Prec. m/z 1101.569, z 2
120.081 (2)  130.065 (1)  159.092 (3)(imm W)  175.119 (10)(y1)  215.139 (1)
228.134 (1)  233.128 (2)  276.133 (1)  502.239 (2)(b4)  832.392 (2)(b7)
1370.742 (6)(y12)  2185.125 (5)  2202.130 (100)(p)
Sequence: [Gln->pyro-Glu]-QYLNSSRPTAINLSWALER [0.60]
Neutral mass: 2201.123 Da

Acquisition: Sampled organism(s): Bacillus subtilis subsp. subtilis str. 168. Recorded for this sample: strain: 168. The protein sample was treated with trypsin for digestion. The experiment used Q Exactive as its mass spectrometer.